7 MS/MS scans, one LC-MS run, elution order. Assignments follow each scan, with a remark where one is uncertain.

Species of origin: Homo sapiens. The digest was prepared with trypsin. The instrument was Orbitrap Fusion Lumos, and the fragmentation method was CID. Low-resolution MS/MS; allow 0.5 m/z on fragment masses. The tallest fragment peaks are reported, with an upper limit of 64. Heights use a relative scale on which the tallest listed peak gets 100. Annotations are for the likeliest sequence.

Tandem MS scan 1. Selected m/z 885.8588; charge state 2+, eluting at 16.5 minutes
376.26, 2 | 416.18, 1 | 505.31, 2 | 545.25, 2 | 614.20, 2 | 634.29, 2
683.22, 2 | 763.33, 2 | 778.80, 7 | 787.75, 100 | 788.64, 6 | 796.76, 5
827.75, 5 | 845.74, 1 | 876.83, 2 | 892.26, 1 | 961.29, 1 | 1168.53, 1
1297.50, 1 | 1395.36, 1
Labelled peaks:
- 376.26: y1
- 416.18: b2
- 505.31: y2
- 545.25: b3
- 614.20: b4-H3PO4
- 634.29: y3
- 763.33: y4
- 1297.50: b9-H3PO4
- 1395.36: b9
Sequence: (tmt)-GEES(ph)S(ph)EEEEK(tmt) - 0.90
Precursor mass error: -1.2 ppm
Explained intensity: 11%
Species: Homo sapiens

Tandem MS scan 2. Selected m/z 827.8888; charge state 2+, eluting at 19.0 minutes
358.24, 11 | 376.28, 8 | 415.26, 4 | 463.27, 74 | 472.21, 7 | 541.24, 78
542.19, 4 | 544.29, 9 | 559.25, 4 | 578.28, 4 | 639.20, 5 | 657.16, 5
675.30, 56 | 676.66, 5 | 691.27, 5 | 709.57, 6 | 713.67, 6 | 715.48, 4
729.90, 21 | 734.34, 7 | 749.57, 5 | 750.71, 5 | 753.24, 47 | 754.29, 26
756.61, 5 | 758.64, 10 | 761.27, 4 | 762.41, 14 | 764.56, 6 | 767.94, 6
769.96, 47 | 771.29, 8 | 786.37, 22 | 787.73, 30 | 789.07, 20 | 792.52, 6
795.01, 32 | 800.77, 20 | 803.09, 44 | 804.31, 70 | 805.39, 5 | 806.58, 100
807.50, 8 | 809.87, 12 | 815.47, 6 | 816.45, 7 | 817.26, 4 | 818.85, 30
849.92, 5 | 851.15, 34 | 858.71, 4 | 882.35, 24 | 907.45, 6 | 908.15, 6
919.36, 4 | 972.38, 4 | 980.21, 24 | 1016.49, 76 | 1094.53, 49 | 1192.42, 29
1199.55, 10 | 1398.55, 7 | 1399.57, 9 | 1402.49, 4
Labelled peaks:
- 358.24: b1 or y1-H2O
- 376.28: y1
- 415.26: b2
- 463.27: y2
- 472.21: b3
- 541.24: b4-H3PO4
- 542.19: b4-H3PO4 13C
- 578.28: y3
- 639.20: b4
- 675.30: y4
- 753.24: b6-H3PO4
- 754.29: b6-H3PO4 13C
- 786.37: y5-H2O
- 804.31: y5
- 805.39: y5 13C
- 818.85: precursor-H2O++
- 851.15: b6
- 882.35: b7-H3PO4
- 919.36: y6
- 980.21: b7
- 1016.49: y7
- 1094.53: b9-H3PO4
- 1192.42: b9
- 1199.55: y10-H3PO4
Sequence: (tmt)-QGGS(ph)PDEPDSK(tmt) - 0.99
Precursor mass error: -1.4 ppm
Explained intensity: 58%
Species: Homo sapiens

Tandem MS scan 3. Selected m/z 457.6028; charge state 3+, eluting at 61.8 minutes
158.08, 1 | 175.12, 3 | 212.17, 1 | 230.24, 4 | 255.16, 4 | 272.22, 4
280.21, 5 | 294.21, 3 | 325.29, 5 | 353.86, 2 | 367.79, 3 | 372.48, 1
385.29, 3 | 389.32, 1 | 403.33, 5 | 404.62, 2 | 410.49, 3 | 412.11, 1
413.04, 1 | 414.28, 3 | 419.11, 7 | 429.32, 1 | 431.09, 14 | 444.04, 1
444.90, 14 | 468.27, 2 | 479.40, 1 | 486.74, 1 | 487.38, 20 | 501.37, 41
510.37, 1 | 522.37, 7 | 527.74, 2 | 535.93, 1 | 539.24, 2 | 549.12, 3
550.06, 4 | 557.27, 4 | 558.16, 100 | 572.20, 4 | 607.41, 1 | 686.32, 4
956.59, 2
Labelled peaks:
- 175.12: y1
- 255.16: y2-NH3
- 272.22: y2
- 294.21: b1++
- 367.79: b2++
- 385.29: y3
- 403.33: b3++
- 444.90: b4-H3PO4++
- 468.27: y4-H3PO4
- 501.37: b5-H3PO4++
- 550.06: b6-H3PO4++
- 686.32: y6-H3PO4
Sequence: (tmt)-K(tmt)FAT(ph)LPR - 0.99
Precursor mass error: -1.7 ppm
Explained intensity: 31%

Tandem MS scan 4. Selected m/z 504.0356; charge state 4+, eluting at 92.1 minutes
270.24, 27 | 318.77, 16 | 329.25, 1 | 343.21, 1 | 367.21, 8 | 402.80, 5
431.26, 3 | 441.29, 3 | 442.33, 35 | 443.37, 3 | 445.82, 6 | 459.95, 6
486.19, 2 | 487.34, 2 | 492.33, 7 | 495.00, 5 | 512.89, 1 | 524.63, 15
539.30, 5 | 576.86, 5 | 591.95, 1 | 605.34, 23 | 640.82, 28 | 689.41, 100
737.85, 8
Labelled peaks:
- 270.24: b3++
- 318.77: b4++
- 329.25: b1
- 343.21: y3
- 367.21: b5++
- 402.80: b6++
- 431.26: b7++
- 442.33: b2
- 443.37: b2 13C
- 445.82: y7++
- 524.63: y14+++
- 539.30: b3
- 576.86: y9++
- 605.34: y10++
- 640.82: y11++
- 689.41: y12++
- 737.85: y13++
Sequence: (tmt)-VLPPPAGYVPIRT(ph)PAR - 0.98
Precursor mass error: -2.1 ppm
Explained intensity: 92%
Species: Homo sapiens

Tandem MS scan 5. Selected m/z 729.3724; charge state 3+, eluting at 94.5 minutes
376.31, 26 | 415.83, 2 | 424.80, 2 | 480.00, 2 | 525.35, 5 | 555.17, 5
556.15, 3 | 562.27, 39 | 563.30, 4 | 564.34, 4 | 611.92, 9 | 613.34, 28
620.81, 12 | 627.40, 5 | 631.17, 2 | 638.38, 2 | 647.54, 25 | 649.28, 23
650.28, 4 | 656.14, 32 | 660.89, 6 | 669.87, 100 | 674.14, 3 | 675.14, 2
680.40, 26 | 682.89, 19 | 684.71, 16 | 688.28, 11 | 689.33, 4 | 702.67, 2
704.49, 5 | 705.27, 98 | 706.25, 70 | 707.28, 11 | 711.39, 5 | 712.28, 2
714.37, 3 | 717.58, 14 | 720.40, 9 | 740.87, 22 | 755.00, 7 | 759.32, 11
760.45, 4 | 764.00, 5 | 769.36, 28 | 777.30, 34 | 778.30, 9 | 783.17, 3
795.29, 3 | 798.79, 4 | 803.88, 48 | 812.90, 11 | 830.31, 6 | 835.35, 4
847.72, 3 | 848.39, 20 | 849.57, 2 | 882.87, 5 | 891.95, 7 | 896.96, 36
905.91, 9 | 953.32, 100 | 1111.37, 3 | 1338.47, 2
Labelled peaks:
- 376.31: y1
- 424.80: y6++
- 562.27: y2
- 563.30: y2 13C
- 613.34: b8++
- 620.81: b9-H3PO4++
- 627.40: b3
- 649.28: y3
- 650.28: y3 13C
- 656.14: b10-H3PO4++
- 669.87: b9++
- 688.28: y4-H2O or y11-H3PO4++
- 705.27: b10++
- 714.37: b4
- 720.40: b12-H3PO4++
- 740.87: b11++
- 759.32: y5-H2O
- 760.45: y5-H2O 13C
- 764.00: b13-H3PO4++
- 769.36: b12++
- 777.30: y5
- 778.30: y5 13C
- 803.88: b13-H2O++
- 812.90: b13++
- 830.31: y6-H2O
- 848.39: y6
- 849.57: y6 13C
- 896.96: b14-H2O++
- 905.91: b14++
- 1111.37: b7
- 1338.47: b9
Sequence: (tmt)-HLFSS(ph)TENLAAGSWK(tmt) - 0.40 / (tmt)-HLFS(ph)STENLAAGSWK(tmt) - 0.35 / (tmt)-HLFSST(ph)ENLAAGSWK(tmt) - 0.20
The fragments leave the site open.
Species: Homo sapiens

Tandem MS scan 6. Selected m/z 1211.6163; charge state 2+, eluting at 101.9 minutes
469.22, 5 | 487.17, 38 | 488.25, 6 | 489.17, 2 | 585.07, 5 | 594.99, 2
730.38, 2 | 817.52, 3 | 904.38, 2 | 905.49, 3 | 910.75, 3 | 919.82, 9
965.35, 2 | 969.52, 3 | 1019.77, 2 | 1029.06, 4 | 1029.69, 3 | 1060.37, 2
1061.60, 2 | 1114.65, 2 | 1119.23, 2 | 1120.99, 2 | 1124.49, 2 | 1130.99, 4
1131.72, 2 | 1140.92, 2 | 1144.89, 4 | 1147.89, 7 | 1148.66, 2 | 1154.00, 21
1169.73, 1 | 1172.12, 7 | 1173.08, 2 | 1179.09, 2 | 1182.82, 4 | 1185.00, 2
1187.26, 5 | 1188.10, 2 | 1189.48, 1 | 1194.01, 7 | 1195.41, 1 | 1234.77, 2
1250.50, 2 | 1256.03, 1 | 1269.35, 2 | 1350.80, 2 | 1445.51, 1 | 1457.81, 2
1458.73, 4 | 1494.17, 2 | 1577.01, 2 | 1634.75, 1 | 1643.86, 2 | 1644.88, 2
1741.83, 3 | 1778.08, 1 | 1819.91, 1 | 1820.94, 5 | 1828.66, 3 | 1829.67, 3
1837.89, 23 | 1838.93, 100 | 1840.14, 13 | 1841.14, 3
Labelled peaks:
- 487.17: b3-H3PO4
- 488.25: b3-H3PO4 13C
- 585.07: b3
- 817.52: y5
- 919.82: y15++
- 1643.86: y13
- 1644.88: y13 13C
- 1820.94: y15-NH3
- 1837.89: y15
Sequence: (tmt)-SST(ph)PPGESYFGVSSLQLK(tmt) - 0.40 / (tmt)-S(ph)STPPGESYFGVSSLQLK(tmt) - 0.30 / (tmt)-SS(ph)TPPGESYFGVSSLQLK(tmt) - 0.15
The fragments leave the site open.
Species: Homo sapiens

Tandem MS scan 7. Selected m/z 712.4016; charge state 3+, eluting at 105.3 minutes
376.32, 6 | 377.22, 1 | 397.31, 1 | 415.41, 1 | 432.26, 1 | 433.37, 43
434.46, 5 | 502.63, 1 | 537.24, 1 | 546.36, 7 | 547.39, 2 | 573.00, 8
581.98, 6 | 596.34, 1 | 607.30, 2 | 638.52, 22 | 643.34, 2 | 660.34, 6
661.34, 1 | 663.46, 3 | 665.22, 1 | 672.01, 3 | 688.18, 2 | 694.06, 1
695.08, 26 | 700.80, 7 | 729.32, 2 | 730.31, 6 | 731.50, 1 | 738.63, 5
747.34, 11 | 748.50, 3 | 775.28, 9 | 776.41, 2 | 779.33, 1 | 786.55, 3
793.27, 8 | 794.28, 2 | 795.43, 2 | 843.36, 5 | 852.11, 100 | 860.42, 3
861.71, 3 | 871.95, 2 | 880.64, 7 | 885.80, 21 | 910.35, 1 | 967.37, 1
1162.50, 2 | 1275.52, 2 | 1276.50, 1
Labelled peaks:
- 376.32: y1
- 377.22: y1 13C
- 433.37: y2
- 434.46: y2 13C
- 573.00: b10-H2O++
- 581.98: b10++
- 638.52: b11++
- 643.34: y4-NH3
- 660.34: y4
- 661.34: y4 13C
- 672.01: y12++
- 695.08: b12++
- 730.31: y5-NH3
- 731.50: y5-NH3 13C
- 738.63: b13++
- 747.34: y5
- 748.50: y5 13C
- 775.28: b5-H2O
- 776.41: b5-H2O 13C
- 786.55: b14-H2O++
- 793.27: b5
- 794.28: b5 13C
- 852.11: b15++
- 860.42: y6
- 880.64: b16++
- 1162.50: b10
Sequence: (tmt)-S(ph)PISVPGGSALISNLGK(tmt) - 0.95
Precursor mass error: +1.2 ppm
Explained intensity: 80%
Species: Homo sapiens